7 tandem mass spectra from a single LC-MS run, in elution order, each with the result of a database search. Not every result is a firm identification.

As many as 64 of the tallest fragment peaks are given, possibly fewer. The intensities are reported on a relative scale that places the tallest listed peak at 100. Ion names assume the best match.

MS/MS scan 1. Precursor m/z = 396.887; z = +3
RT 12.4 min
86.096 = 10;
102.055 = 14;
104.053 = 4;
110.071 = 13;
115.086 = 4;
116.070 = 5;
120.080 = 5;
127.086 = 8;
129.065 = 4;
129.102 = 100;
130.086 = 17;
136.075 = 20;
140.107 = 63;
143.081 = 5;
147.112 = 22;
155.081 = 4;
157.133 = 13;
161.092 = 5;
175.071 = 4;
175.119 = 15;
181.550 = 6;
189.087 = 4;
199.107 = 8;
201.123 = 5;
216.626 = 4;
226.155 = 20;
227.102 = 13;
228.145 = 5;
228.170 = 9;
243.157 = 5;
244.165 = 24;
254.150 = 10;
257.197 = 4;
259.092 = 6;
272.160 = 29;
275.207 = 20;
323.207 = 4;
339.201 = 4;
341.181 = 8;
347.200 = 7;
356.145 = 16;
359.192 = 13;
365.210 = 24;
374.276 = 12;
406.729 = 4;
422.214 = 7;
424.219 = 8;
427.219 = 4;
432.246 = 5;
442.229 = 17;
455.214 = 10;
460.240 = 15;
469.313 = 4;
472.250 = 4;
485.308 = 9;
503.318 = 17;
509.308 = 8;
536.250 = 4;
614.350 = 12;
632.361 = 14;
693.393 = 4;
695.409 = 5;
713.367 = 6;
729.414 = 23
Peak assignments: 147.112 is y1 +K | 275.207 is y2 +K | 374.276 is y3 +V | 503.318 is y4 +E | 632.361 is y5 +E | 729.414 is y6 +P | 365.210 is y6^2 | 272.160 is b2 +K(+56.03)S | 359.192 is b3 +S | 460.240 is b4 +T | 129.102 is y1-18 | 130.086 is y1-17 | 257.197 is y2-18 | 485.308 is y4-18 | 243.157 is y4-18^2 | 614.350 is y5-18 | 406.729 is y7-18^2 | 254.150 is b2-18 | 341.181 is b3-18 | 442.229 is b4-18 | 157.133 is a1 | 244.165 is a2 | 432.246 is a4 | 356.145 is int PEE | 455.214 is int PEEV | 102.055 is immonium E
Likeliest peptide: K(+56.03)SSTPEEVKK (tentative); (+56.03)-KSSTPEEVKK (tentative)
Measured neutral mass: 1187.639 Da

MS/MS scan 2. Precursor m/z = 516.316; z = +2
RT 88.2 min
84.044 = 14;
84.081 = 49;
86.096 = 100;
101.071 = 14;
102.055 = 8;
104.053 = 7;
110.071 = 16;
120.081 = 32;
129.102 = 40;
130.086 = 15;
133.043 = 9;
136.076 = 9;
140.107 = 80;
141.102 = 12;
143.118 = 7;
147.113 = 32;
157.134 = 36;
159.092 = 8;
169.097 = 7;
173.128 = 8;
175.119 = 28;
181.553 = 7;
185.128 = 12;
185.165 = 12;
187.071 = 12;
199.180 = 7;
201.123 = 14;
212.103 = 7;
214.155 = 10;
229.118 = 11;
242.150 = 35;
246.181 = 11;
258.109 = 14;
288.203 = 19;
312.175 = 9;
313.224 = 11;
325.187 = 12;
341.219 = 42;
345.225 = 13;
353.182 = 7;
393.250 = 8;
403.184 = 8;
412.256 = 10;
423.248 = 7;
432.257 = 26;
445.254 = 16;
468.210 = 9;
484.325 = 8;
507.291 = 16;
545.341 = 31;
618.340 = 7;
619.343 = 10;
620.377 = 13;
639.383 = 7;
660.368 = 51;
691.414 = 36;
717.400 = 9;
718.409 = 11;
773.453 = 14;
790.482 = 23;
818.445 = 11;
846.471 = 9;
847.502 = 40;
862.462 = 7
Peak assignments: 147.113 is y1 +K | 246.181 is y2 +V | 393.250 is y3 +F | 507.291 is y4 +N | 620.377 is y5 +I | 691.414 is y6 +A | 790.482 is y7 +V | 847.502 is y8 +G | 242.150 is b2 +K(+56.03)G | 341.219 is b3 +V | 412.256 is b4 +A | 639.383 is b6 +IN | 129.102 is y1-18 | 130.086 is y1-17 | 773.453 is y7-17 | 157.134 is a1 | 214.155 is a2 | 313.224 is a3 | 185.128 is int AI | 84.081 is immonium K-17 | 86.096 is immonium L/I | 120.081 is immonium F
Likeliest peptide: K(+56.03)GVAINFVK (leaning); (+56.03)-KGVAINFVK (doubtful)
Measured neutral mass: 1030.617 Da

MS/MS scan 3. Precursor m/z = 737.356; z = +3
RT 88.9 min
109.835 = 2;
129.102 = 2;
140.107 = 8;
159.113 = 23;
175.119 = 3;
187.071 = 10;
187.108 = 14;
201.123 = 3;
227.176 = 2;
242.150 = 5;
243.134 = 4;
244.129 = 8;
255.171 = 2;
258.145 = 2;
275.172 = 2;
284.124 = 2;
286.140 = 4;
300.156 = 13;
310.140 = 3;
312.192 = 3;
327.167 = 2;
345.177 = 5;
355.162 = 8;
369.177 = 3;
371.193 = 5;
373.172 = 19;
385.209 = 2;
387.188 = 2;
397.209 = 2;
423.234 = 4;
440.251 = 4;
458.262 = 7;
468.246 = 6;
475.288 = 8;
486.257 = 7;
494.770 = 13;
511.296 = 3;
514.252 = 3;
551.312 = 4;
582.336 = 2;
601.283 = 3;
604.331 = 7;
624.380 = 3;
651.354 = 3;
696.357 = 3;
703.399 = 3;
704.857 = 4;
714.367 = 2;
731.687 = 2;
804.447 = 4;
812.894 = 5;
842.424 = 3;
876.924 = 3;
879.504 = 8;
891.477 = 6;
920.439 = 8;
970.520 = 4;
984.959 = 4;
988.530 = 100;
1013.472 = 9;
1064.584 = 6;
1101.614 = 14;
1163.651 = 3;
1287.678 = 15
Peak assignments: 175.119 is y1 +R | 423.234 is y3 +FT | 704.857 is y11^2 | 812.894 is y13^2 +TD | 876.924 is y14^2 +Q | 920.439 is y15^2 +S | 984.959 is y16^2 +E | 1013.472 is y17^2 +G | 242.150 is b2 +K(+56.03)G | 371.193 is b3 +E | 731.687 is prec-17^3
Likeliest peptide: K(+56.03)GESQTDIEITREEDFTR (tentative)
Measured neutral mass: 2209.046 Da

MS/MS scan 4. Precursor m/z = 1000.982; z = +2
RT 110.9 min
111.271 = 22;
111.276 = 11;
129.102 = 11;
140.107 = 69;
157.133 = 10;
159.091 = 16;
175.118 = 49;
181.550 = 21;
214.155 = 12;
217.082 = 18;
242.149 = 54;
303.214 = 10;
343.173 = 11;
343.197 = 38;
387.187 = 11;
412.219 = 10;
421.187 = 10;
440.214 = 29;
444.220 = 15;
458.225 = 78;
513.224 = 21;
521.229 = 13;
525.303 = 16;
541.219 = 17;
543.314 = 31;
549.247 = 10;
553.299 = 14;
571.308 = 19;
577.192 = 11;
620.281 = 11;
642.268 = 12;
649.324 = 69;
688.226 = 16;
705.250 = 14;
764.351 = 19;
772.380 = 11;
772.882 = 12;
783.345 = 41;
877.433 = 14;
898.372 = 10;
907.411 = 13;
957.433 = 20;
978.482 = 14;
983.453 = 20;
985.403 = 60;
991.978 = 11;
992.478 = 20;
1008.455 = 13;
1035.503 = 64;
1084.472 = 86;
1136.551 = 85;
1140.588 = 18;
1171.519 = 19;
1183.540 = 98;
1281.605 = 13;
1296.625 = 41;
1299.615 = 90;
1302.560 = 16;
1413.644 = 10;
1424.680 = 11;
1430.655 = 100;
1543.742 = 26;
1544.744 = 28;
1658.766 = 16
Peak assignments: 303.214 is y2 +RK | 649.324 is y4 +C(+57.02)W | 764.351 is y5 +D | 877.433 is y6 +L | 978.482 is y7 +T | 1035.503 is y8 +G | 1136.551 is y9 +T | 1299.615 is y10 +Y | 1430.655 is y11 +M | 1543.742 is y12 +I | 772.380 is y12^2 | 1658.766 is y13 +D | 242.149 is b2 +K(+56.03)G | 343.197 is b3 +T | 458.225 is b4 +D | 571.308 is b5 +I | 129.102 is y1-18 | 1281.605 is y10-18 | 440.214 is b4-18 | 553.299 is b5-18 | 157.133 is a1 | 214.155 is a2 | 543.314 is a5 | 991.978 is prec-18^2 | 217.082 is int TD | 387.187 is int GTDI | 159.091 is immonium W | 772.882 is y12^2 M+1 | 992.478 is prec-18^2 M+1 | 1544.744 is y12 M+1
Likeliest peptide: K(+56.03)GTDIMYTGTLDC(+57.02)WRK (fairly confident)
Formula: C87H137N23O27S2
Intensity explained: 53%
Bonds covered: 12 of 15
Measured neutral mass: 1999.949 Da

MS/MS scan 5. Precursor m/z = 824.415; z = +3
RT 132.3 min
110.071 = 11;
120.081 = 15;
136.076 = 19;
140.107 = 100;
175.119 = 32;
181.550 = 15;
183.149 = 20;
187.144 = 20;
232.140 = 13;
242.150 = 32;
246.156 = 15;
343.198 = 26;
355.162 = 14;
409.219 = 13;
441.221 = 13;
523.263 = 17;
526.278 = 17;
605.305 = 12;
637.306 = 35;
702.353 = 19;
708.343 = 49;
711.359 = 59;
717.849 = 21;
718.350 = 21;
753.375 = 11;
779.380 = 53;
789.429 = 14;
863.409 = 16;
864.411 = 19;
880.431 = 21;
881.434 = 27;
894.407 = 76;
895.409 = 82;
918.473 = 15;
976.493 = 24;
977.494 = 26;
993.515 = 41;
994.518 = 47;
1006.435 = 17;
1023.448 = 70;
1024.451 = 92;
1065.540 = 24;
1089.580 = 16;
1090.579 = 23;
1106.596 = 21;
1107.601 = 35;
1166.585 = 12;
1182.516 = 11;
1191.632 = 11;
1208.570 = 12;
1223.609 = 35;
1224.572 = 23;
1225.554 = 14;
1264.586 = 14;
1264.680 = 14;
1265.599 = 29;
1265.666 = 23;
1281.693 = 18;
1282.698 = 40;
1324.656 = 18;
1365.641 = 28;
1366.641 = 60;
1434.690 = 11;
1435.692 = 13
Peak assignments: 175.119 is y1 +R | 246.156 is y2 +A | 409.219 is y3 +Y | 523.263 is y4 +N | 637.306 is y5 +N | 708.343 is y6 +A | 779.380 is y7 +A | 894.407 is y8 +D | 1023.448 is y9 +E | 1264.586 is y11 +GK(+56.03) | 1365.641 is y12 +T | 242.150 is b2 +QL | 526.278 is b4 +FH | 880.431 is b7 +PEQ | 993.515 is b8 +L | 1106.596 is b9 +I | 863.409 is b7-17 | 976.493 is b8-17 | 1089.580 is b9-17 | 343.198 is int TGK(+56.03) | 355.162 is int PEQ | 110.071 is immonium H | 120.081 is immonium F | 136.076 is immonium Y | 895.409 is y8 M+1 | 977.494 is b8-17 M+1 | 994.518 is b8 M+1
Likeliest peptide: QLFHPEQLITGK(+56.03)EDAANNYAR (fairly confident)
Formula: C109H167N31O35
Intensity explained: 47%
Bonds covered: 15 of 20
Measured neutral mass: 2470.223 Da

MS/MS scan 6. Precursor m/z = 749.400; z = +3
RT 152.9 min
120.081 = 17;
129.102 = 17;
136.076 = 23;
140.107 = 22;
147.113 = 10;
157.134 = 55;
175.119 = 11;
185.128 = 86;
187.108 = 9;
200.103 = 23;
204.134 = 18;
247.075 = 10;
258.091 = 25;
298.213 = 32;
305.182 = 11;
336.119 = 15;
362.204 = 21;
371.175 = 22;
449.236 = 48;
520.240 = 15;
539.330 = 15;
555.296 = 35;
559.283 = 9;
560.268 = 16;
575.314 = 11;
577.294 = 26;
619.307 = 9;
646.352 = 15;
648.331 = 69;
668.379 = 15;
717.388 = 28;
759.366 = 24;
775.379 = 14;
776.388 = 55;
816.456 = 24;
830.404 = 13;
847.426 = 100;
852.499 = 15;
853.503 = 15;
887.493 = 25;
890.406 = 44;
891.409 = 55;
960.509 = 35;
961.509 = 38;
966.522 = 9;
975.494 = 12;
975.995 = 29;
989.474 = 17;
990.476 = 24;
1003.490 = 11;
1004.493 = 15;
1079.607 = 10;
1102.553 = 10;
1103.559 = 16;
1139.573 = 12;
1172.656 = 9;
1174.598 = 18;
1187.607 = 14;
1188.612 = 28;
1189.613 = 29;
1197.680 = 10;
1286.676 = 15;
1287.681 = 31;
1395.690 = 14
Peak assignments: 147.113 is y1 +K | 204.134 is y2 +G | 305.182 is y3 +T | 362.204 is y4 +G | 449.236 is y5 +S | 577.294 is y6 +Q | 648.331 is y7 +A | 776.388 is y8 +Q | 847.426 is y9 +A | 960.509 is y10 +I | 1174.598 is y12 +DV | 185.128 is b2 +AI | 298.213 is b3 +L | 555.296 is b5 +PC(+57.02) | 668.379 is b6 +I | 852.499 is b7 +K(+56.03) | 1187.607 is b10 +GYD | 1286.676 is b11 +V | 129.102 is y1-18 | 187.108 is y2-17 | 559.283 is y6-18 | 560.268 is y6-17 | 759.366 is y8-17 | 830.404 is y9-17 | 157.134 is a2 | 200.103 is int AQ | 258.091 is int PC(+57.02) | 336.119 is int GYD | 371.175 is int LPC(+57.02) | 520.240 is int K(+56.03)GYD | 775.379 is int PC(+57.02)IK(+56.03)GY | 136.076 is immonium Y | 853.503 is b7 M+1 | 961.509 is y10 M+1
Likeliest peptide: AILPC(+57.02)IK(+56.03)GYDVIAQAQSGTGK (leaning); AIIPC(+57.02)IK(+56.03)GYDVIAQAQSGTGK (doubtful)
Measured neutral mass: 2245.178 Da

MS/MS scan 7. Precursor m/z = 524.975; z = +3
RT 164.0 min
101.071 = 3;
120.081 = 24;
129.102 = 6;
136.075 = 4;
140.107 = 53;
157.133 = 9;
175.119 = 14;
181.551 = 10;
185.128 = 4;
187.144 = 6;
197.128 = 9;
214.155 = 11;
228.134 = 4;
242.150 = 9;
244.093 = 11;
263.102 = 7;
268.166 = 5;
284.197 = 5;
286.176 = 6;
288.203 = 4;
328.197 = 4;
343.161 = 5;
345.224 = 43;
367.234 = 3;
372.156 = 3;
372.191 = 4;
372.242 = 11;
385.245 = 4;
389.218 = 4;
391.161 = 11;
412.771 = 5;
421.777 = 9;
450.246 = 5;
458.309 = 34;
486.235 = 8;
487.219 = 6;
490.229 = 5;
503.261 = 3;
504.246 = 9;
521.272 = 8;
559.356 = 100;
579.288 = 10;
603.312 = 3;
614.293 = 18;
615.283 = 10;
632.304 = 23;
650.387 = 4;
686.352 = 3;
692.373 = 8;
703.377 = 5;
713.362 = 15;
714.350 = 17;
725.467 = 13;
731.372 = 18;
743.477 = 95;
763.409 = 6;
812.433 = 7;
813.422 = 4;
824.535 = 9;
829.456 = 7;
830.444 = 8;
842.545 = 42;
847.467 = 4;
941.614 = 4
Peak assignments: 175.119 is y1 +R | 288.203 is y2 +L | 345.224 is y3 +G | 458.309 is y4 +I | 559.356 is y5 +T | 743.477 is y6 +K(+56.03) | 372.242 is y6^2 | 842.545 is y7 +V | 421.777 is y7^2 | 941.614 is y8 +V | 242.150 is b2 +QL | 389.218 is b3 +F | 504.246 is b4 +D | 632.304 is b5 +Q | 731.372 is b6 +V | 830.444 is b7 +V | 328.197 is y3-17 | 725.467 is y6-18 | 824.535 is y7-18 | 412.771 is y7-18^2 | 372.191 is b3-17 | 486.235 is b4-18 | 487.219 is b4-17 | 614.293 is b5-18 | 615.283 is b5-17 | 713.362 is b6-18 | 714.350 is b6-17 | 812.433 is b7-18 | 101.071 is a1 | 214.155 is a2 | 703.377 is a6 | 228.134 is int QV | 244.093 is int DQ | 263.102 is int FD | 268.166 is int K(+56.03)T-18 | 284.197 is int VK(+56.03) | 286.176 is int K(+56.03)T | 343.161 is int DQV | 367.234 is int VK(+56.03)T-18 | 385.245 is int VK(+56.03)T | 391.161 is int FDQ | 490.229 is int FDQV | 120.081 is immonium F
Likeliest peptide: QLFDQVVK(+56.03)TIGLR (fairly confident)
Formula: C72H121N19O20
Intensity explained: 79%
Bonds covered: 11 of 12
Measured neutral mass: 1571.903 Da

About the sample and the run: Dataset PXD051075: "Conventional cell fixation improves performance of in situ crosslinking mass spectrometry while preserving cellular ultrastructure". The study's record names Escherichia coli and Homo sapiens. The sample: strain: A549; material: cells; treatment: no fixation; dose: 1 mM labeling reagent; time: 30 min labeling; medium: Ham's F-12K with 10% FBS. The proteins were cleaved with trypsin. Instrument: Orbitrap Eclipse; fragmentation: HCD.